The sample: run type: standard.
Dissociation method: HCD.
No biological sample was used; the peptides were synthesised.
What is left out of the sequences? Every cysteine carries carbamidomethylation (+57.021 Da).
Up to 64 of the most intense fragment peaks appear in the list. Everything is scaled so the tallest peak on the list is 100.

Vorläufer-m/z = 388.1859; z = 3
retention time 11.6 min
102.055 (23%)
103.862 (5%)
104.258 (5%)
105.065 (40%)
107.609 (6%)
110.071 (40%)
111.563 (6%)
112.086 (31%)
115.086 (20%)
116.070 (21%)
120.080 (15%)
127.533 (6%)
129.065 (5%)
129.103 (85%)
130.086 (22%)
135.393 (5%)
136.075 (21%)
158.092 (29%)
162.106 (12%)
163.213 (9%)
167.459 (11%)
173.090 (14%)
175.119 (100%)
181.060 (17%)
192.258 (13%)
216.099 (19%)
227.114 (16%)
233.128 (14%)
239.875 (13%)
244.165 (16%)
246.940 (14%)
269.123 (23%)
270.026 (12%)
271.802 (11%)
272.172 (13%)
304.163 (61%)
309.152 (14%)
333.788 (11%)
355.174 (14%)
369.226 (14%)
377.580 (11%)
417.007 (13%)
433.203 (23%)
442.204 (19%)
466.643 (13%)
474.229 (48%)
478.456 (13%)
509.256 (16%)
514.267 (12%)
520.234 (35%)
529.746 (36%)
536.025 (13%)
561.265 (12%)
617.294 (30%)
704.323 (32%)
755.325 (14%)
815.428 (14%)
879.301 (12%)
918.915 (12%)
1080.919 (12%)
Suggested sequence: SQSRSPSEER, 0.99
Chemical formula: C44H75N17O20; Mass error: -1.3 ppm; Share of listed intensity explained: 41%; Bonds covered: 7 of 9; Precursor neutral mass: 1161.536 Da
Identified fragments: y1 175.119; y2 304.163; y3 433.203; y4 520.234; y5 617.294; y5++ 309.152; y6 704.323; y8++ 474.229; b2 216.099; y1-NH3 158.092; y9-NH3++ 529.746; b4-NH3 442.204; imm. E 102.055; imm. R-NH3 112.086